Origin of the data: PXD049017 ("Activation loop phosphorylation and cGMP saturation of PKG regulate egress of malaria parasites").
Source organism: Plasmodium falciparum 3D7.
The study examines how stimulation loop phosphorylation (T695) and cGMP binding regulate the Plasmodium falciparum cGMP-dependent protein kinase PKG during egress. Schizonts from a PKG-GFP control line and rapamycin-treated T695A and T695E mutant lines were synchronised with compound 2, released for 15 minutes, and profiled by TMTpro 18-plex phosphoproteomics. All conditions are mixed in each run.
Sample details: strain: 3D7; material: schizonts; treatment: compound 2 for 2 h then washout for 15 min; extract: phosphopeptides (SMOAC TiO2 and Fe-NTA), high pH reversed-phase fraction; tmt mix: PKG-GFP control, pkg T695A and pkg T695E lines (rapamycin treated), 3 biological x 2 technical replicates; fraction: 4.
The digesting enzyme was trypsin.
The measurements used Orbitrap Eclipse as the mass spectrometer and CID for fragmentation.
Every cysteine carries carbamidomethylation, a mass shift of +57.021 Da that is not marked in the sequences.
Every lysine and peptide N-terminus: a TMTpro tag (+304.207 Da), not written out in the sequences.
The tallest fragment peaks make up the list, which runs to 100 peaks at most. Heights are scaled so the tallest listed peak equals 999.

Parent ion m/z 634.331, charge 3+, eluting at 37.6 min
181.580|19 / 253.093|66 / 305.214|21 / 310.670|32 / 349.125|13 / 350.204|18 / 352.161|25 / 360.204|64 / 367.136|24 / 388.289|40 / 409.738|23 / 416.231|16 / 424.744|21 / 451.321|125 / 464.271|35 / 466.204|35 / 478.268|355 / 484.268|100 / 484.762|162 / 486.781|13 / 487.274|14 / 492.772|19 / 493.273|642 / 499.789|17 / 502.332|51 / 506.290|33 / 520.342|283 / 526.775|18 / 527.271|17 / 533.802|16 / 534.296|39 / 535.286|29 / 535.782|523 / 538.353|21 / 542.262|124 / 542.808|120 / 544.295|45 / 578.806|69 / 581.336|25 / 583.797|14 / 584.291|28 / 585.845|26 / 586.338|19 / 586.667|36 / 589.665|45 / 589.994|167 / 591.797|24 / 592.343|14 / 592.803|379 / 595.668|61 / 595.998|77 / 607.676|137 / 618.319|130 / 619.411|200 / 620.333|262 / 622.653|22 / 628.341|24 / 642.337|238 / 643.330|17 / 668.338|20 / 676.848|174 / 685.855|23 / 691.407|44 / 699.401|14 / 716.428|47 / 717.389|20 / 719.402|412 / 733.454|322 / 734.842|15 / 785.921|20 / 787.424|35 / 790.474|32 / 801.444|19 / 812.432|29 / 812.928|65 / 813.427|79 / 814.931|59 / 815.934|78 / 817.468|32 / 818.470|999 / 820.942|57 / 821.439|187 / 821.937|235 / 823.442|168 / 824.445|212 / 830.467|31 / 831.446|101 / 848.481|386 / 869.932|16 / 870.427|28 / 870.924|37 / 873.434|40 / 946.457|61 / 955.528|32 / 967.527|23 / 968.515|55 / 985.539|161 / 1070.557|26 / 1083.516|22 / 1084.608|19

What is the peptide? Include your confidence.
SNNVVHDNVS[Phospho]K, firm

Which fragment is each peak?
451.32 y1
618.32 y2
717.39 y3
946.46 y5
1083.52 y6
542.26 y6^2
591.80 y7^2
506.29 b2
620.33 b3
719.40 b4
818.47 b5
955.53 b6
478.27 b6^2
1070.56 b7
535.78 b7^2
592.80 b8^2
642.34 b9^2
520.34 y2-H3PO4
619.41 y3-H3PO4
733.45 y4-H3PO4
813.43 y4-H2O
848.48 y5-H3PO4
424.74 y5-H3PO4^2
985.54 y6-H3PO4
493.27 y6-H3PO4^2
1084.61 y7-H3PO4
542.81 y7-H3PO4^2
801.44 b5-NH3
526.78 b7-H2O^2
527.27 b7-NH3^2
583.80 b8-H2O^2
584.29 b8-NH3^2
676.85 b10-H3PO4^2
592.34 a3
691.41 a4
790.47 a5
253.09 internal HD
352.16 internal VHD
367.14 internal HDN
466.20 internal VHDN
305.21 whole tag

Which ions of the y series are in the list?
y1, y2, y3, y5, y6 and y7.

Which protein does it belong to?
Histone deacetylase complex subunit SAP18, putative (PF3D7_0711400, Q8IBX6), residues 70 to 80.